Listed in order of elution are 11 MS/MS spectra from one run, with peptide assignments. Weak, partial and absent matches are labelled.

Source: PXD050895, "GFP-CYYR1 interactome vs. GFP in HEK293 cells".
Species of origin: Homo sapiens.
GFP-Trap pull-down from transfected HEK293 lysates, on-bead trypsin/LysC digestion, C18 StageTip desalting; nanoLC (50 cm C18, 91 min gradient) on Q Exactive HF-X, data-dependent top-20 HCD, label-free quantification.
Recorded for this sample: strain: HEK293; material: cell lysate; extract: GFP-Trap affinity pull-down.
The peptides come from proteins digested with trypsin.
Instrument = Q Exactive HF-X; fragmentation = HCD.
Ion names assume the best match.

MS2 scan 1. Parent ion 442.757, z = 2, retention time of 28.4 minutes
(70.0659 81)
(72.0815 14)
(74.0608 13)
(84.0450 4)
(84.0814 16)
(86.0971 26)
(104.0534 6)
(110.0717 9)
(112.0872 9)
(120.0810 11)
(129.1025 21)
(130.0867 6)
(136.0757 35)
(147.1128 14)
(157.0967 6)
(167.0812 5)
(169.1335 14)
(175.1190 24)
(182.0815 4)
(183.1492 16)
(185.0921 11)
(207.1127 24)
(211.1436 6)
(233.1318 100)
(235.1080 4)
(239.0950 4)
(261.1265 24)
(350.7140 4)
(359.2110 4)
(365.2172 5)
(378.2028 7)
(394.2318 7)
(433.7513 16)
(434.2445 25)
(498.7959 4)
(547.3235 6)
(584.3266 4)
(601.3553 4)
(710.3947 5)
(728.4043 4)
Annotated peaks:
imm P	70.0659
precursor-NH3++	434.2445
y1	175.1190
precursor-H2O++	433.7513
imm V	72.0815
b2	185.0921
imm R-NH3	112.0872
y7++	394.2318
a2	157.0967
b2-H2O	167.0812
b7	710.3947
y6++	350.7140
y5	601.3553
y5-NH3	584.3266
Matches:
#1 PSVNGVRR - leaning, 65%
Measured neutral mass: 883.499 Da

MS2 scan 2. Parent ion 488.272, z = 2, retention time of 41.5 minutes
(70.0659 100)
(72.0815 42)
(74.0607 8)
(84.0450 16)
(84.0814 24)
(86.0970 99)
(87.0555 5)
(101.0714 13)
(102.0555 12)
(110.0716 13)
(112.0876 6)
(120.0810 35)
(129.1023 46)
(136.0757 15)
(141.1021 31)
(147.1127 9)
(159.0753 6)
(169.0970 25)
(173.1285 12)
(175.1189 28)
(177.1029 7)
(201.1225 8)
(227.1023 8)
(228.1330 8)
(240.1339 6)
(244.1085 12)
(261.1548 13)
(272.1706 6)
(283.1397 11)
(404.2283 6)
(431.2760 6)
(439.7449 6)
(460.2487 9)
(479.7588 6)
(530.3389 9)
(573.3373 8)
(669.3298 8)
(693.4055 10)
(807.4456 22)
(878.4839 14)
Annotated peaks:
imm P	70.0659
imm V	72.0815
a2	141.1021
y1	175.1189
b2	169.0970
imm K-NH3	84.0814
y6	807.4456
imm Q-NH3	84.0450
imm Y	136.0757
y7	878.4839
imm Q	101.0714
b3	283.1397
y5	693.4055
y4	530.3389
VQ internal	228.1330
y7++	439.7449
imm R-NH3	112.0876
y6++	404.2283
y3	431.2760
precursor-NH3++	479.7588
imm N	87.0555
Matches:
#1 PANYVQKR - confident, 99%
Calculated monoisotopic mass: 974.5298 Da | Protein: Tyrosine-protein kinase CSK (CSK, P41240) | Location: 61-68 | Organism: Homo sapiens | Measured neutral mass: 974.529 Da

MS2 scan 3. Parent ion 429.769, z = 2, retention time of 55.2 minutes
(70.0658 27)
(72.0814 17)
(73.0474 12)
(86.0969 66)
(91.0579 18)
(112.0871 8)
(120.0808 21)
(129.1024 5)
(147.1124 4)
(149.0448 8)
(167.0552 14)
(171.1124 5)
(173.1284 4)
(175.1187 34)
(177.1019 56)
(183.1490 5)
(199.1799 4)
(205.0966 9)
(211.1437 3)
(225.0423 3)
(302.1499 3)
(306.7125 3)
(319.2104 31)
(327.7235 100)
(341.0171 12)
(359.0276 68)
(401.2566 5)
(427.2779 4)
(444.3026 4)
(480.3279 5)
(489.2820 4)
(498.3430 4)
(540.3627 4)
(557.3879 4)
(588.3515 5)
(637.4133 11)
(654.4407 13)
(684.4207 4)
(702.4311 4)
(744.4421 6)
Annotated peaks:
y5++	327.7235
imm L/I	86.0969
a2	177.1019
y1	175.1187
y5-NH3++	319.2104
imm P	70.0658
imm F	120.0808
y5	654.4407
y5-NH3	637.4133
b2	205.0966
imm R-NH3	112.0871
PL-CO internal	183.1490
PLLR internal	480.3279
y6++	401.2566
b6	684.4207
y3	444.3026
y4-NH3	540.3627
y4	557.3879
y3-NH3	427.2779
PL internal	211.1437
b3	302.1499
Matches:
#1 GFPLLRR - confident, 98%
Calculated monoisotopic mass: 857.5236 Da | Protein: U2 small nuclear ribonucleoprotein A' (SNRPA1, P09661) | Location: 59-65 | Organism: Homo sapiens | Measured neutral mass: 857.523 Da

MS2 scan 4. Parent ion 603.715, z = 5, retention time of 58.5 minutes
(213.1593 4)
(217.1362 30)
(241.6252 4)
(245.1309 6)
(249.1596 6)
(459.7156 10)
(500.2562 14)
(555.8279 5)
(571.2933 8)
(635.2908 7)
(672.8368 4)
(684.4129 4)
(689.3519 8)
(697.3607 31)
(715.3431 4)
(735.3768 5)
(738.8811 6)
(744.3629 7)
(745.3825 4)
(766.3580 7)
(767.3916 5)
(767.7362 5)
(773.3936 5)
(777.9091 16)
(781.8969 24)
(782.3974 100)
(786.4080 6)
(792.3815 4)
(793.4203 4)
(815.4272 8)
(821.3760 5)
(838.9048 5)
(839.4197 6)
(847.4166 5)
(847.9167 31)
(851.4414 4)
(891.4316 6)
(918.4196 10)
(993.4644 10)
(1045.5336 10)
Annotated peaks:
y19+++	697.3607
y14++	777.9091
b5	500.2562
y19++	1045.5336
b6	571.2933
y23+++	815.4272
y22+++	786.4080
y21+++	767.3916
b8	715.3431
y12++	672.8368
b5-H2O++	241.6252
y15++	851.4414
Matches:
#1 RGASQASGPLPGPHFPLPGR(me)GEVWGPGYR - doubtful, 30%
Measured neutral mass: 3013.539 Da

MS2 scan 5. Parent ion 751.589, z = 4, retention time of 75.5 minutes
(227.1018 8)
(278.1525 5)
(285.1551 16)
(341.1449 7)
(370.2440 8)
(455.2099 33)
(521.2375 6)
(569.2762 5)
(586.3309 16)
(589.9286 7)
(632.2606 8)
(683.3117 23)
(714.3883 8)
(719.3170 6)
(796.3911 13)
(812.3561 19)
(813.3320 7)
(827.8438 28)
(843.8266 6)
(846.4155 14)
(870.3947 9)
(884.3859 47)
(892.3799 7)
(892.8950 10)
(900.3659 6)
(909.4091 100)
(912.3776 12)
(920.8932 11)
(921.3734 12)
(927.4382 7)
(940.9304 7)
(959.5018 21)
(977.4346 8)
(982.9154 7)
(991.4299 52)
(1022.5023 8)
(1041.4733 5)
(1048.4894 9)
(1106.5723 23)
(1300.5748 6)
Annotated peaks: -
Matches: unassigned
Measured neutral mass: 3002.327 Da

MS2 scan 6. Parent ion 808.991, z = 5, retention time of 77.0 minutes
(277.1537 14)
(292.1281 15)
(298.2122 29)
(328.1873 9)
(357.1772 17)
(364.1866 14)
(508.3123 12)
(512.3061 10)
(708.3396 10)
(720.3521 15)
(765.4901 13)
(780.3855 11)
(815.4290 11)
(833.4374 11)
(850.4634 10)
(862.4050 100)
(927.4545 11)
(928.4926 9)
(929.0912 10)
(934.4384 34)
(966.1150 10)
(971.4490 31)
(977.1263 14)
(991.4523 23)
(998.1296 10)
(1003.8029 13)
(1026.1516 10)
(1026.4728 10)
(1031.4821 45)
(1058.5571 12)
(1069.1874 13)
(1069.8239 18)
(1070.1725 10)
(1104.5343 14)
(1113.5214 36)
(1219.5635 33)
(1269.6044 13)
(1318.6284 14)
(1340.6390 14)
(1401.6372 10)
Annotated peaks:
y17++	1031.4821
b6	720.3521
b3	364.1866
y4	508.3123
b7	833.4374
b7-H2O	815.4290
y27+++	1070.1725
y7	850.4634
Matches:
#1 VYTLQDLLYQ(deam)SDCVSLHCNLNEHNHHLINDFTIK - doubtful, 20%
#2 VYTLQDLLYQSDCVSLHCN(deam)LNEHNHHLINDFTIK - doubtful, 10%
#3 VYTLQDLLYQSDCVSLHCNLNEHN(deam)HHLINDFTIK - doubtful, 10%
#4 VYTLQDLLYQSDCVSLHCNLN(deam)EHNHHLINDFTIK - doubtful, 10%
Localization is not certain.
Measured neutral mass: 4039.919 Da

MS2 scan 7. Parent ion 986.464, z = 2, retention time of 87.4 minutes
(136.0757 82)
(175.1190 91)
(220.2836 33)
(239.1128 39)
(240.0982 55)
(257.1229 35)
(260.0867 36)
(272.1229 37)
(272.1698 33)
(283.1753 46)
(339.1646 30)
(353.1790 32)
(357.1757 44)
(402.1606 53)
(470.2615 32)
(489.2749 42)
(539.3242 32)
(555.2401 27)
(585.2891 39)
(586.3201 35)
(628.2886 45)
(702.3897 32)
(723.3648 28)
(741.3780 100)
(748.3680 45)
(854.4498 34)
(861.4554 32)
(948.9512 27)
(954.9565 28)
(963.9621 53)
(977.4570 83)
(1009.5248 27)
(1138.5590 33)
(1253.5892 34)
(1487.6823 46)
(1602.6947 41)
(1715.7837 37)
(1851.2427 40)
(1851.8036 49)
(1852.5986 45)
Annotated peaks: -
Matches: no peptide assigned
Measured neutral mass: 1970.913 Da

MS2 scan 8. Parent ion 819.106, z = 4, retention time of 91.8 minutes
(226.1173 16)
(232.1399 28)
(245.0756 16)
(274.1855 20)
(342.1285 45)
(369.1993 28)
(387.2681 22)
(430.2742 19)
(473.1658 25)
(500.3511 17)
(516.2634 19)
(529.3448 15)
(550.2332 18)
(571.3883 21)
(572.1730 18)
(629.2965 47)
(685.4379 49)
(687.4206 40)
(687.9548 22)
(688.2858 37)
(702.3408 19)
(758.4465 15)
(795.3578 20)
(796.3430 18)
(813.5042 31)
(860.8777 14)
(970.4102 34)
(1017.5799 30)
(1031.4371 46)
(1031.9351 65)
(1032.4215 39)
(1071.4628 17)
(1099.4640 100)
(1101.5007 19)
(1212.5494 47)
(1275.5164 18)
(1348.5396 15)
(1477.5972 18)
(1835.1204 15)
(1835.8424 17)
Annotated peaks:
b9	1099.4640
y17++ iso1	1031.9351
b5	629.2965
b10	1212.5494
y17++	1031.4371
DPE internal	342.1285
y17+++ iso1	688.2858
b8	970.4102
y3	369.1993
y2	232.1399
y17+++	687.9548
y5	702.3408
y4	516.2634
b9++	550.2332
a9	1071.4628
y14++	860.8777
Matches:
#1 RPYPDPEDEIPDEM(ox)IQCVVCED(-h2o)WFHGR - doubtful, 10%
#2 RPYPDPEDEIPDEM(ox)IQCVVCE(-h2o)DWFHGR - doubtful, 10%
#3 RPYPDPEDEIPD(-h2o)EM(ox)IQCVVCEDWFHGR - doubtful, 10%
#4 RPYPDPEDEIPDE(-h2o)M(ox)IQCVVCEDWFHGR - doubtful, 5%
Localization is not certain.
Measured neutral mass: 3272.395 Da

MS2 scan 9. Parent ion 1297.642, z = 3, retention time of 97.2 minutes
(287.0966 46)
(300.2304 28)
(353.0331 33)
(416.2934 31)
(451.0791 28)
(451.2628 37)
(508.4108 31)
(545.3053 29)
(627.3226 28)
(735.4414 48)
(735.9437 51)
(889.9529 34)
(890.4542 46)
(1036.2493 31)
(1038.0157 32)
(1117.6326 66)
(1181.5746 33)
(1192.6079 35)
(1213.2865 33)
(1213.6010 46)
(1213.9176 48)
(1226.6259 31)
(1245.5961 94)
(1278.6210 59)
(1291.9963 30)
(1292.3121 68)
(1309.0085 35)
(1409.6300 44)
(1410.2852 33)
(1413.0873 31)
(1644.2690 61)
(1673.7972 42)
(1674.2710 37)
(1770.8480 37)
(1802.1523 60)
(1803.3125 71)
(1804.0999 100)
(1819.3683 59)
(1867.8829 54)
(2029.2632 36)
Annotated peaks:
y32++	1644.2690
y36++	1819.3683
b15	1278.6210
y37++	1867.8829
y16++ iso1	890.4542
y8++	451.2628
y35++	1770.8480
y16++	889.9529
b6	545.3053
Matches:
#1 GPPPPVGPAGSGYSGGLALAEYDQPYGGFLDILRGGTER picked at isotope +2 - tentative, 60%
Measured neutral mass: 3889.904 Da (M+2 peak)

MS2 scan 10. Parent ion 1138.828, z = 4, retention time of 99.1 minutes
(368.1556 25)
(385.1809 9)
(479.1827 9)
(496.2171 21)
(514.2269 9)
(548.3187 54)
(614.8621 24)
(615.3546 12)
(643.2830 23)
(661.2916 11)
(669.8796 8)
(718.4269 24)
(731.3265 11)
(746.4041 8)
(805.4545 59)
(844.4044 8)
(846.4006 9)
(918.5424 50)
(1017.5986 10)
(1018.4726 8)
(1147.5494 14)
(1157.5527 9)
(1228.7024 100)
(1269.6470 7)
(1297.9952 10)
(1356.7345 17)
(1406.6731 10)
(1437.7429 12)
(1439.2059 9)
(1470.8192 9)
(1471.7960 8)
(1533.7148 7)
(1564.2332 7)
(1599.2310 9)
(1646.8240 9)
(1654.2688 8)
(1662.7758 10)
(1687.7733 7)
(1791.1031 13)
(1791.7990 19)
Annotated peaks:
y11	1228.7024
y7	805.4545
y4	548.3187
y8	918.5424
b3-NH3	368.1556
y11++	614.8621
y6	718.4269
b5-H2O	643.2830
b4-H2O	496.2171
b5	661.2916
b29++	1662.7758
y9	1017.5986
b35+++	1297.9952
b3	385.1809
b4	514.2269
y12-H2O++	669.8796
b29-NH3++	1654.2688
b27-NH3++	1533.7148
Matches:
#1 QQQQ(deam)FSSLDDKPQFPGASAEFIDKLEFIQPNVISGIPIYR - tentative, 45%
#2 Q(deam)QQQFSSLDDKPQFPGASAEFIDKLEFIQPNVISGIPIYR - doubtful, 20%
#3 QQQQFSSLDDKPQFPGASAEFIDKLEFIQ(deam)PNVISGIPIYR - doubtful, 10%
Localization is not certain.
Measured neutral mass: 4551.283 Da

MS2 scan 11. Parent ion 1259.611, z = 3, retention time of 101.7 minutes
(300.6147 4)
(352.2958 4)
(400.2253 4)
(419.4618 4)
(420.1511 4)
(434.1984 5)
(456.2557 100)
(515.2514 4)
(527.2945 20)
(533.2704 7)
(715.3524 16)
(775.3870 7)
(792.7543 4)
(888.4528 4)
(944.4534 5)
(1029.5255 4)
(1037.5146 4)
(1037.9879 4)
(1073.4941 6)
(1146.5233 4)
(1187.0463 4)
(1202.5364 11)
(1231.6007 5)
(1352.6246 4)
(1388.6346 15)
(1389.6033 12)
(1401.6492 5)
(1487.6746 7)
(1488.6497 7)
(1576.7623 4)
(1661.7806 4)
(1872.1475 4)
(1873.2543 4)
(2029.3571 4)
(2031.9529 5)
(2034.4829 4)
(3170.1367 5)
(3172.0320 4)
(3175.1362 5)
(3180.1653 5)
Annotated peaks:
y4	456.2557
y5	527.2945
y7	715.3524
y12	1388.6346
y11	1202.5364
b5	533.2704
b7	775.3870
y13	1487.6746
y10	1073.4941
y9	944.4534
b4	434.1984
b10-NH3	1029.5255
b5-H2O	515.2514
Matches:
#1 SFAQVLELSAEASKEAALAN(deam)QEVWEETQGMAPPSR picked at isotope +1 - tentative, 40%
#2 SFAQVLELSAEASKEAALANQEVWEETQGMAPPSR picked at isotope +2 - doubtful, 35%
#3 SFAQVLELSAEASKEAALANQ(deam)EVWEETQGMAPPSR picked at isotope +1 - doubtful, 10%
Either deamidation, or the instrument picked a heavier isotope.
Protein: HAUS augmin-like complex subunit 8 (HAUS8, Q9BT25) | Location: 311-345 | Organism: Homo sapiens | Measured neutral mass: 3775.811 Da (M+1 peak)